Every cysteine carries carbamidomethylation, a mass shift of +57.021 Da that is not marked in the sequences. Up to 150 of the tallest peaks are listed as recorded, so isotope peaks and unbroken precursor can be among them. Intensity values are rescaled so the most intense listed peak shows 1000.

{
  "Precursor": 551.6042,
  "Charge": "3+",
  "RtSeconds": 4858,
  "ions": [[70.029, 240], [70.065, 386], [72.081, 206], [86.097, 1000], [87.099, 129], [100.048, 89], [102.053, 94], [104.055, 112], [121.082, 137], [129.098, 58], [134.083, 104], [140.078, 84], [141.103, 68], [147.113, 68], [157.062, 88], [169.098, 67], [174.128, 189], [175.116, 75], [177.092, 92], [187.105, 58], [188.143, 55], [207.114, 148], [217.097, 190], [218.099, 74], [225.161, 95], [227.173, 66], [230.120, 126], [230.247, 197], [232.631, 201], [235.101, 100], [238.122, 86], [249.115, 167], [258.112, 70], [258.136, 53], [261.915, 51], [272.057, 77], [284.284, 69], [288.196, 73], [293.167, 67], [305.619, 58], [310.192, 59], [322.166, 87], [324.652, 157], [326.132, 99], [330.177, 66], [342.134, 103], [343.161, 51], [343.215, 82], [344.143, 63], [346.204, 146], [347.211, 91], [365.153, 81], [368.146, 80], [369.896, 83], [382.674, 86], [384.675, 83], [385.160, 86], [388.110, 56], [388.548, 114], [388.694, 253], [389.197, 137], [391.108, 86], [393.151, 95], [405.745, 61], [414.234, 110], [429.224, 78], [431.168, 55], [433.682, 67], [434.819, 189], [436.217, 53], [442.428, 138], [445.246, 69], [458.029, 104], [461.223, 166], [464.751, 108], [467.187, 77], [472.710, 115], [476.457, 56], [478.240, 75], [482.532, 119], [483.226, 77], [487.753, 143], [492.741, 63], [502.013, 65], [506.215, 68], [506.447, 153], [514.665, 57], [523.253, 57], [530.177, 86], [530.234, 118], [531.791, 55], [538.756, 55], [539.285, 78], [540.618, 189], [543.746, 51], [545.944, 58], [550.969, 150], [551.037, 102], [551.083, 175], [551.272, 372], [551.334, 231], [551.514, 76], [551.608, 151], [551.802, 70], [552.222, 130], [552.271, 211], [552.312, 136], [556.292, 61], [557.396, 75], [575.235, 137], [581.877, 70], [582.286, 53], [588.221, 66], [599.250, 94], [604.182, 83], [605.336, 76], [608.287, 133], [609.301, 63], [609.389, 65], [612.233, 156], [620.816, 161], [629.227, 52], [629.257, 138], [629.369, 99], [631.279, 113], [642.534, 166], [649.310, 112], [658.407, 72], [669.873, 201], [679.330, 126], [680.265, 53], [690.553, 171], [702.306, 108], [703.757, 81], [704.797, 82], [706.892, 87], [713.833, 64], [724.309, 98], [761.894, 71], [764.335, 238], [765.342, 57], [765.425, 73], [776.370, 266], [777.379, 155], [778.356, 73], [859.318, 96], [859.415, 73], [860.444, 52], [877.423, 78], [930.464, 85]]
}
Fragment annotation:
147.113,y1 +K
346.204,y3 +AQ
608.287,y5 +MM
679.330,y6 +A
776.370,y7 +P
388.694,y7^2
649.310,b6
764.335,b7 +D
877.423,b8 +L
217.097,b2-18
859.415,b8-18
207.114,a2
326.132,int. EVD-18
344.143,int. EVD
70.065,imm. P
72.081,imm. V
86.097,imm. L/I
102.053,imm. E
104.055,imm. M
87.099,imm. L/I iso1
218.099,b2-18 iso1
389.197,y7^2 iso1
765.342,b7 iso1
777.379,y7 iso1
Candidate: FSSVEVDLPAMMAQK
Chance of being right: 0.99
Alternative assignments: nothing close
Modified residues: none
Monoisotopic mass: 1651.7950 Da
Explained intensity: 26%
Bonds covered: 7 of 14
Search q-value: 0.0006
Source protein: Dihydrolipoyl dehydrogenase (L484_026150, W9R882)
Protein positions: 108-122
Residues whose order the peaks leave open: F1-V6, A13-Q14

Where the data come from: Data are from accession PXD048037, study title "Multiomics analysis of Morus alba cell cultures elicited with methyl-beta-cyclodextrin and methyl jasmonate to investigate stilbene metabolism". The sample was prepared from Morus alba. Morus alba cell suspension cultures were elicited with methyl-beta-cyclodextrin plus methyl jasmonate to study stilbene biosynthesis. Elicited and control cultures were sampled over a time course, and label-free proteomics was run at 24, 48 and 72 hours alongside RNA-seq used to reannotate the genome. Sample conditions: material: suspension culture cells; extract: total protein, phenol extraction, tryptic digest. Protease: trypsin. The fragmentation method was CID, and the measurements were made on 6550 iFunnel Q-TOF LC/MS.